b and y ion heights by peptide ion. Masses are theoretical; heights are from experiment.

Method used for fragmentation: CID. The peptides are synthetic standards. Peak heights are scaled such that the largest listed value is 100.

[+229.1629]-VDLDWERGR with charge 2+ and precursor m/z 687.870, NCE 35
232.140 / 6 (y2); 329.239 / 7 (b1); 352.185 / 2 (y5++); 388.242 / 13 (y3); 444.266 / 56 (b2); 466.241 / 5 (y7++)
523.754 / 6 (y8++); 557.350 / 5 (b3); 572.303 / 5 (b7++); 600.814 / 20 (b8++); 672.377 / 100 (b4); 703.363 / 57 (y5)
818.390 / 4 (y6); 858.456 / 4 (b5); 931.474 / 30 (y7); 987.498 / 18 (b6); 1046.501 / 4 (y8); 1143.600 / 4 (b7)
1200.621 / 5 (b8)

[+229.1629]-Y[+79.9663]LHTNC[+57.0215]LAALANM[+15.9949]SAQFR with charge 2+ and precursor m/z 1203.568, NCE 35
450.246 / 7 (y3); 473.200 / 26 (b1); 521.283 / 7 (y4); 527.261 / 5 (y9++); 562.779 / 5 (y10++); 586.284 / 26 (b2)
598.298 / 4 (y11++); 608.315 / 10 (y5); 677.315 / 3 (b9++); 723.343 / 23 (b3); 733.857 / 11 (b10++); 734.855 / 11 (y13++)
755.350 / 14 (y6); 769.375 / 9 (b11++); 791.877 / 6 (y14++); 824.391 / 13 (b4); 826.397 / 16 (b12++); 842.401 / 24 (y15++)
869.393 / 34 (y7); 899.915 / 24 (b13++); 910.930 / 22 (y16++); 938.433 / 34 (b5); 940.431 / 65 (y8); 943.431 / 34 (b14++)
967.472 / 21 (y17++); 978.949 / 12 (b15++); 1042.978 / 20 (b16++); 1053.515 / 50 (y9); 1098.464 / 43 (b6); 1116.513 / 24 (b17++)
1124.552 / 100 (y10); 1195.589 / 7 (y11); 1211.548 / 12 (b7); 1282.585 / 51 (b8); 1308.673 / 8 (y12); 1353.622 / 47 (b9)
1466.706 / 56 (b10); 1468.703 / 15 (y13); 1537.744 / 30 (b11); 1582.746 / 15 (y14); 1651.786 / 24 (b12); 1683.794 / 22 (y15)
1798.822 / 4 (b13); 1820.853 / 23 (y16); 1885.854 / 3 (b14); 1933.937 / 10 (y17)

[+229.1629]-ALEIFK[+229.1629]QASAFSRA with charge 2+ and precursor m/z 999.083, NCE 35
301.207 / 8 (b1); 355.185 / 4 (y7++); 414.291 / 17 (b2); 480.257 / 6 (y4); 543.334 / 32 (b3); 551.294 / 4 (y5)
597.843 / 4 (y9++); 638.326 / 12 (y6); 644.905 / 5 (b7++); 656.418 / 19 (b4); 671.377 / 13 (y10++); 680.424 / 9 (b8++)
709.363 / 10 (y7); 723.940 / 8 (b9++); 727.919 / 19 (y11++); 759.458 / 13 (b10++); 792.441 / 13 (y12++); 803.486 / 14 (b5)
832.992 / 22 (b11++); 837.421 / 22 (y8); 848.983 / 24 (y13++); 876.508 / 14 (b12++); 954.559 / 100 (b13++); 1160.744 / 8 (b6)
1194.679 / 13 (y9); 1288.803 / 9 (b7); 1341.748 / 27 (y10); 1359.840 / 6 (b8); 1446.872 / 5 (b9); 1454.832 / 17 (y11)
1517.909 / 5 (b10); 1583.874 / 9 (y12); 1664.978 / 3 (b11); 1696.958 / 8 (y13); 1752.010 / 1 (b12)

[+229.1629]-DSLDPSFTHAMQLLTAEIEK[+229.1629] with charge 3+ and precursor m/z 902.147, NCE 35
345.197 / 3 (b1); 374.226 / 2 (y4++); 376.276 / 22 (y1); 432.229 / 1 (b2); 505.318 / 33 (y2); 516.811 / 3 (y7++)
545.313 / 5 (b3); 573.353 / 5 (y8++); 615.304 / 13 (b9++); 618.402 / 36 (y3); 637.382 / 1 (y9++); 650.822 / 27 (b10++)
660.340 / 88 (b4); 702.902 / 9 (y10++); 716.342 / 30 (b11++); 738.421 / 3 (y11++); 747.445 / 49 (y4); 757.393 / 13 (b5)
780.372 / 50 (b12++); 806.950 / 6 (y12++); 818.482 / 37 (y5); 836.914 / 100 (b13++); 844.425 / 6 (b6); 893.456 / 38 (b14++)
919.530 / 51 (y6); 931.008 / 4 (y14++); 943.980 / 31 (b15++); 974.524 / 2 (y15++); 979.498 / 12 (b16++); 991.493 / 12 (b7)
1023.051 / 50 (y16++); 1032.614 / 43 (y7); 1044.020 / 69 (b17++); 1092.541 / 7 (b8); 1100.562 / 30 (b18++); 1137.106 / 3 (y18++)
1145.698 / 18 (y8); 1165.083 / 24 (b19++); 1229.600 / 7 (b9); 1273.756 / 8 (y9); 1300.637 / 4 (b10); 1404.797 / 18 (y10)
1431.678 / 4 (b11); 1475.834 / 9 (y11); 1559.736 / 3 (b12); 1612.893 / 1 (y12)

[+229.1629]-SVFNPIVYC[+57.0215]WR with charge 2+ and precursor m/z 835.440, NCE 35
317.202 / 27 (b1); 361.198 / 5 (y2); 416.271 / 32 (b2); 448.726 / 2 (y6++); 497.252 / 1 (y7++); 521.229 / 8 (y3)
554.274 / 1 (y8++); 563.339 / 31 (b3); 627.808 / 3 (y9++); 677.382 / 100 (b4); 684.292 / 29 (y4); 774.435 / 15 (b5)
783.361 / 20 (y5); 887.519 / 39 (b6); 896.445 / 7 (y6); 986.587 / 47 (b7); 993.497 / 97 (y7); 1107.540 / 47 (y8)
1149.651 / 19 (b8); 1254.609 / 47 (y9); 1309.681 / 9 (b9); 1353.677 / 20 (y10); 1495.760 / 5 (b10)

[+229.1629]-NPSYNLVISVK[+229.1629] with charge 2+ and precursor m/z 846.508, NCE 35
344.213 / 58 (b1); 376.276 / 51 (y1); 441.266 / 2 (b2); 475.344 / 19 (y2); 501.331 / 2 (y7++); 528.298 / 11 (b3)
562.376 / 80 (y3); 674.906 / 14 (y10++); 675.460 / 66 (y4); 691.361 / 18 (b4); 774.529 / 33 (y5); 805.404 / 33 (b5)
887.613 / 16 (y6); 918.488 / 38 (b6); 1001.656 / 28 (y7); 1017.557 / 58 (b7); 1130.641 / 52 (b8); 1164.719 / 10 (y8)
1217.673 / 14 (b9); 1251.751 / 6 (y9); 1316.741 / 12 (b10); 1348.804 / 100 (y10)

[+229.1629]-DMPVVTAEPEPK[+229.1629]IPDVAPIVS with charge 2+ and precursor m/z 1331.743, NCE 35
415.255 / 2 (y4); 476.238 / 13 (b2); 573.290 / 7 (b3); 672.359 / 22 (b4); 682.921 / 1 (y11++); 771.427 / 30 (b5)
795.969 / 3 (y13++); 797.440 / 6 (y8); 872.475 / 15 (b6); 876.984 / 18 (b12++); 910.524 / 2 (y9); 933.526 / 32 (b13++)
943.512 / 20 (b7); 982.052 / 2 (b14++); 1039.566 / 94 (b15++); 1045.601 / 2 (y18++); 1072.555 / 83 (b8); 1089.100 / 24 (b16++)
1124.619 / 100 (b17++); 1159.648 / 1 (y20++); 1169.607 / 2 (b9); 1173.145 / 8 (b18++); 1229.687 / 17 (b19++); 1267.782 / 1 (y10)
1279.221 / 25 (b20++); 1298.650 / 30 (b10); 1364.835 / 29 (y11); 1493.878 / 1 (y12); 1590.930 / 43 (y13); 1719.973 / 5 (y14)
1752.961 / 6 (b12); 1791.010 / 5 (y15); 1866.045 / 22 (b13); 1892.058 / 8 (y16); 1991.126 / 3 (y17)

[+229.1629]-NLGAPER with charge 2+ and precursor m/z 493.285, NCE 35
175.119 / 35 (y1); 304.162 / 2 (y2); 344.213 / 24 (b1); 401.214 / 10 (y3); 457.297 / 20 (b2); 472.251 / 16 (y4)
514.319 / 24 (b3); 529.273 / 27 (y5); 585.356 / 100 (b4); 642.357 / 22 (y6); 682.409 / 2 (b5); 811.451 / 66 (b6)

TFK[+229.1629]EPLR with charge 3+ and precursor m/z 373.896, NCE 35
175.119 / 15 (y1); 193.132 / 2 (y3++); 249.123 / 18 (b2); 257.653 / 1 (y4++); 288.203 / 7 (y2); 303.694 / 22 (b3++)
385.256 / 31 (y3); 416.742 / 6 (b5++); 436.282 / 100 (y5++); 473.284 / 22 (b6++); 509.816 / 6 (y6++); 514.298 / 12 (y4)
606.381 / 2 (b3)

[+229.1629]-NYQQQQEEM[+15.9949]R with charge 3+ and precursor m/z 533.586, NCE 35
175.119 / 5 (y1); 226.102 / 1 (y3++); 322.154 / 17 (y2); 354.653 / 5 (y5++); 418.682 / 16 (y6++); 451.197 / 23 (y3)
482.711 / 30 (y7++); 507.276 / 100 (b2); 546.741 / 15 (y8++); 580.240 / 37 (y4); 635.335 / 26 (b3); 708.298 / 43 (y5)
763.394 / 10 (b4); 836.357 / 49 (y6); 891.452 / 4 (b5); 964.415 / 16 (y7)

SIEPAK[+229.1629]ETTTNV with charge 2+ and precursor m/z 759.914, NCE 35
232.129 / 2 (y2); 330.166 / 2 (b3); 333.177 / 3 (y3); 434.225 / 3 (y4); 498.256 / 1 (b5); 535.272 / 3 (y5)
593.829 / 3 (b9++); 595.335 / 100 (y9++); 644.353 / 8 (b10++); 659.856 / 31 (y10++); 664.315 / 4 (y6); 701.375 / 25 (b11++)
855.514 / 7 (b6); 984.556 / 6 (b7); 1021.573 / 4 (y7); 1085.604 / 7 (b8); 1186.652 / 9 (b9); 1189.663 / 10 (y9)
1287.699 / 5 (b10); 1318.705 / 1 (y10)

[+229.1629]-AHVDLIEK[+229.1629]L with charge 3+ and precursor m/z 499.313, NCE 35
301.207 / 2 (b1); 326.684 / 68 (b4++); 366.247 / 5 (y4++); 383.226 / 100 (b5++); 438.266 / 10 (b2); 439.768 / 56 (b6++)
489.360 / 34 (y2); 504.290 / 5 (b7++); 537.335 / 2 (b3); 618.402 / 78 (y3); 652.362 / 10 (b4); 682.919 / 2 (b8++)
731.486 / 17 (y4); 765.446 / 15 (b5); 844.570 / 5 (y5)

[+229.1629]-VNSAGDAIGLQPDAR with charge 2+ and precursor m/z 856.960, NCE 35
246.156 / 14 (y2); 329.239 / 8 (b1); 361.183 / 2 (y3); 443.282 / 9 (b2); 458.236 / 10 (y4); 470.764 / 3 (y9++)
530.314 / 11 (b3); 586.294 / 6 (y5); 592.307 / 3 (y12++); 601.351 / 11 (b4); 635.823 / 2 (y13++); 658.372 / 5 (b5)
699.378 / 7 (y6); 756.400 / 28 (y7); 773.399 / 100 (b6); 844.436 / 18 (b7); 869.484 / 10 (y8); 940.521 / 84 (y9)
957.520 / 20 (b8); 1014.542 / 7 (b9); 1055.548 / 4 (y10); 1112.569 / 14 (y11); 1127.626 / 17 (b10); 1183.607 / 8 (y12)
1255.684 / 24 (b11); 1270.639 / 8 (y13); 1352.737 / 2 (b12); 1384.682 / 16 (y14); 1467.764 / 38 (b13); 1538.801 / 7 (b14)